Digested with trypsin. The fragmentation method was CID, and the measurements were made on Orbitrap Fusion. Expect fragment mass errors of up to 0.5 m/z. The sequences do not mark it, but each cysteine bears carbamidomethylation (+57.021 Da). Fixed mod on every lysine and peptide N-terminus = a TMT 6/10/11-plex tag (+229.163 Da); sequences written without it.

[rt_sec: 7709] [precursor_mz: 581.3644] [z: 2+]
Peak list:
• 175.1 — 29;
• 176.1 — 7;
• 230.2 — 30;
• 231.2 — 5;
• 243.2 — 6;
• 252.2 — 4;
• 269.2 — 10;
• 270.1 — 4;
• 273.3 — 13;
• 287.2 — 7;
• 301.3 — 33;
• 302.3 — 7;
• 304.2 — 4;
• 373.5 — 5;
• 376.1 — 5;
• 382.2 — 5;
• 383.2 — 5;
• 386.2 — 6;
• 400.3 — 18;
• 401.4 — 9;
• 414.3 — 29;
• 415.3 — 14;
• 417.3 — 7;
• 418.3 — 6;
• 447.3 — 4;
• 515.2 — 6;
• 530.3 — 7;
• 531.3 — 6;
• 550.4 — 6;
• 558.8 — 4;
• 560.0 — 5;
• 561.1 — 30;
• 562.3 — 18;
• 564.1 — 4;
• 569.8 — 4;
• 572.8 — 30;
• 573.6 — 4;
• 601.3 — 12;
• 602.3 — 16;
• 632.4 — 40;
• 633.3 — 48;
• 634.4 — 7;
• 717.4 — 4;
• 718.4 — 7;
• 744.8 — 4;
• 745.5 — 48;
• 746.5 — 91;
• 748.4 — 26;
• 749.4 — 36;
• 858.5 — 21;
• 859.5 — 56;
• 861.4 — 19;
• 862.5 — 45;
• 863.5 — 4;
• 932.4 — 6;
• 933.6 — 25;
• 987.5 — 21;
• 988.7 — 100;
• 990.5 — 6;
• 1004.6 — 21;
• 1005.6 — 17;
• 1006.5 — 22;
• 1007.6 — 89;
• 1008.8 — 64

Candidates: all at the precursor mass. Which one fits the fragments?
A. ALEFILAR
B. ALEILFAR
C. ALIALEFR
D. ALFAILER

Answer: D

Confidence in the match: 0.99
Fragment matches: 175.1 is y1; 304.2 is y2; 417.3 is y3; 530.3 is y4; 601.3 is y5; 748.4 is y6; 861.4 is y7; 414.3 is b2; 632.4 is b4; 745.5 is b5; 858.5 is b6; 987.5 is b7; 287.2 is y2-NH3; 273.3 is a1; 386.2 is a2; 301.3 is y5 2+ or b1